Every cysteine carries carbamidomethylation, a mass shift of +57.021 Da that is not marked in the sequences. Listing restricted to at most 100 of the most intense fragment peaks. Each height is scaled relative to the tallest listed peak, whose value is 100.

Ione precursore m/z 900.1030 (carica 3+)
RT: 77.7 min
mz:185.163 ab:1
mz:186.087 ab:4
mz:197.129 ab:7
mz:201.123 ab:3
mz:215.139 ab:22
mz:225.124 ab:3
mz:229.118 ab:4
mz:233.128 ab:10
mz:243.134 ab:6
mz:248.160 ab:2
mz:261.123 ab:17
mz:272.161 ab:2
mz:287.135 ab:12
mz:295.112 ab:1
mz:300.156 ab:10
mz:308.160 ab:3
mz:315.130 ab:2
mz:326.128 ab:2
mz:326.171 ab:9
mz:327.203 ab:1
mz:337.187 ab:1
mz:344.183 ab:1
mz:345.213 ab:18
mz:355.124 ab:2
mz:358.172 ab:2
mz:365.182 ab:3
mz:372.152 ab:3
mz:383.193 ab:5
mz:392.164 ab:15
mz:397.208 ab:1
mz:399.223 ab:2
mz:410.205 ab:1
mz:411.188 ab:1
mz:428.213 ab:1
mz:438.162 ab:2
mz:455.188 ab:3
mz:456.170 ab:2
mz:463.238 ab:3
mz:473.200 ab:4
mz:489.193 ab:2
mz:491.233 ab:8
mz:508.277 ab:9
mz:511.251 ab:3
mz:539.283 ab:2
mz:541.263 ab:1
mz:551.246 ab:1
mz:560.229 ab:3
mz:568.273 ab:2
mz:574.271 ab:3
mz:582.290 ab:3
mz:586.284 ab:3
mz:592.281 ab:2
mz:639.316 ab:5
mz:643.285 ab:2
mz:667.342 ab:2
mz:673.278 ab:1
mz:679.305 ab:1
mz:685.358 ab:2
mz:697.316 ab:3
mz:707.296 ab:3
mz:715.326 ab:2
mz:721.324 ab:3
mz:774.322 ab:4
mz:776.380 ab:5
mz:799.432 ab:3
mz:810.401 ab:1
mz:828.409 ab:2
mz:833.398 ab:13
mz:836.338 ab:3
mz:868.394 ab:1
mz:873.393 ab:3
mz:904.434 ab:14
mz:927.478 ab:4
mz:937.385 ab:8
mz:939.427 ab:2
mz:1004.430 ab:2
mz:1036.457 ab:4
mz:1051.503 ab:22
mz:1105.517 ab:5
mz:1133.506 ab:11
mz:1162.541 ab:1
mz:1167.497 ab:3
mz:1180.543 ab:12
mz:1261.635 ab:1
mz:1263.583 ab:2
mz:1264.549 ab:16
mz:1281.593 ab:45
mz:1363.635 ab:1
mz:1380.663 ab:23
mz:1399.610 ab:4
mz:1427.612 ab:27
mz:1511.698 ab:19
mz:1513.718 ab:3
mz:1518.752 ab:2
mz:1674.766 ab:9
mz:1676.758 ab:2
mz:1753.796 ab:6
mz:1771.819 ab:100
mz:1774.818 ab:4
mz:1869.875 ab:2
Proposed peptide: EITGQADLVPYMVTEFAGHMYPTK
Estimated probability: 0.99
Formula: C122H184N28O37S2; Calculated mass: 2697.2819 Da; Precursor mass error: +2.0 ppm; Intensity explained: 75%; Bond coverage: 18 of 23; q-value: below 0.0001; From protein: Beta-galactosidase (lacZ, A0A0B7GXG2); Observed mass: 2697.287 Da
Identified fragments:
y15: 1771.82
y11: 1281.59
y12: 1380.66
y9: 1051.50
a2: 215.14
y13: 1511.70
y3: 345.21
internal PY: 261.12
internal PYM: 392.16
y8: 904.43
y7: 833.40
y10: 1180.54
internal TGQ: 287.14
internal ADL: 300.16
internal PY-28: 233.13
b3-18: 326.17
y14: 1674.77
y4: 508.28
internal VPYM: 491.23
internal VP: 197.13
y15-18: 1753.80
b2: 243.13
y6: 776.38
y5: 639.32
b4-18: 383.19
internal DL: 229.12
b9: 927.48
internal GQ: 186.09
b6-18: 582.29
b2-18: 225.12
internal VT: 201.12
b5-18: 511.25
b7-18: 697.32
internal PYMVTE: 721.32
internal GQAD: 372.15
internal ADLV: 399.22
y2: 248.16
internal QAD: 315.13
internal TGQA: 358.17
internal GHM: 326.13
b14: 1518.75
b8: 828.41
y11-18: 1263.58
b7: 715.33
internal GHMY: 489.19
internal PYMVT: 592.28
internal ITG: 272.16
internal YM: 295.11
b8-18: 810.40
y12-17: 1363.64
y3-18: 327.20
y10-18: 1162.54
internal QADL: 428.21
b3: 344.18

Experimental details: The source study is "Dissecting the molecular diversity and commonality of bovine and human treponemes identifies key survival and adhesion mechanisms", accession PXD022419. The sample was digested using trypsin. Spectra from Q Exactive.